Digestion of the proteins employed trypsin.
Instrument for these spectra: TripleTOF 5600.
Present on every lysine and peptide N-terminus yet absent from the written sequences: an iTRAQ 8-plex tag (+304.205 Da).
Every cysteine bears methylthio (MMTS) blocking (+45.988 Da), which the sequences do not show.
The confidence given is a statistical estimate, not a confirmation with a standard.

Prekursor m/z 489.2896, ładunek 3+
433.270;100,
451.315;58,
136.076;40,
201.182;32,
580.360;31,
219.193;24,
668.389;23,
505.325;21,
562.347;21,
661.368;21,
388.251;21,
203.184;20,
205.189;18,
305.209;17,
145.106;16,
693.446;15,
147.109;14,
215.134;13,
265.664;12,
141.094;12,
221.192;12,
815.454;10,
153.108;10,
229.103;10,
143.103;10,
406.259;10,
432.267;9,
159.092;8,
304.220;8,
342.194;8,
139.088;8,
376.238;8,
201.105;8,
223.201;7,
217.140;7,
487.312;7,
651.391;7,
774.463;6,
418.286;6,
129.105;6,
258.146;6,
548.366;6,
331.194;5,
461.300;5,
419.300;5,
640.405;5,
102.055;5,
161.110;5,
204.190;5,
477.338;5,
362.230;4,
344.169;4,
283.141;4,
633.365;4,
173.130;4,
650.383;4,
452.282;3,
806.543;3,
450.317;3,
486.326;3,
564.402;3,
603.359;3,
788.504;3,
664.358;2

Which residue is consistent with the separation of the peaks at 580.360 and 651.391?
Peak-to-peak difference 71.031; matches alanine (A), residue mass 71.037.

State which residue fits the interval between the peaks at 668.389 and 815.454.
Observed 147.065, residue mass 147.068, matched to phenylalanine (F).

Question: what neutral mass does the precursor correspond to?
That works out to 1464.847 Da: (m/z − 1.00728) × 3.

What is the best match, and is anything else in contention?
TVYFAEK (99%)

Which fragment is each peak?
* 102.055 = imm(E)
* 136.076 = imm(Y)
* 305.209 = intact tag
* 406.259 = b1
* 451.315 = y1
* 477.338 = a2
* 487.312 = b2-H2O
* 505.325 = b2
* 562.347 = y2-H2O
* 580.360 = y2
* 650.383 = b3-H2O
* 651.391 = y3
* 668.389 = b3
* 815.454 = b4

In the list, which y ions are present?
y1, y2 and y3.

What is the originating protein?
Cysteine-rich protein 2 (CRIP2, P52943), residues 11 to 17.